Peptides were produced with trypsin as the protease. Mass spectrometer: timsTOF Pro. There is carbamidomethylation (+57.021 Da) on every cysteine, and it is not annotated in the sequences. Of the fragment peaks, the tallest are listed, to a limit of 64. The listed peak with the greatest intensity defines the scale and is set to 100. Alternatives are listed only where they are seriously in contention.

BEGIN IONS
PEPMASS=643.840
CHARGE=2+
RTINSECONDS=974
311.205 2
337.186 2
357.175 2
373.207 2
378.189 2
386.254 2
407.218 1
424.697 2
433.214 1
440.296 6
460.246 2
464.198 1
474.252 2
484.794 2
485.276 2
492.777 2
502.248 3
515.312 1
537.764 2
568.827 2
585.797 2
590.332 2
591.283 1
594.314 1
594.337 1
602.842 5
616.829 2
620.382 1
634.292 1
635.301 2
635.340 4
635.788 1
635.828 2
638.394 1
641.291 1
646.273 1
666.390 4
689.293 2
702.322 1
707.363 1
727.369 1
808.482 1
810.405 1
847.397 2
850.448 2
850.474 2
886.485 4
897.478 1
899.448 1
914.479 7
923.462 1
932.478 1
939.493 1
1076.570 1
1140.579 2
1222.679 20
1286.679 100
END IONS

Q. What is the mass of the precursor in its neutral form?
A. 1285.665 Da, i.e. (m/z − 1.00728) × 2.

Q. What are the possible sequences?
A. VLARPEM[Oxidation]TPEK, confident

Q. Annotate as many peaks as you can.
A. 373.207 (y3) | 407.218 (b7++) | 440.296 (b4) | 474.252 (y4) | 502.248 (y8++) | 537.764 (y9++) | 585.797 (y10-NH3++) | 594.314 (y10++) | 635.340 (prec-NH3++) | 638.394 (a6) | 666.390 (b6) | 847.397 (y7) | 850.474 (b8-CH4SO) | 886.485 (a8) | 914.479 (b8) | 939.493 (y8-CH4SO) | 1076.570 (b10-CH4SO) | 1140.579 (b10) | 1286.679 (prec)

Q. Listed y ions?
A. y3, y4, y7, y8, y9 and y10.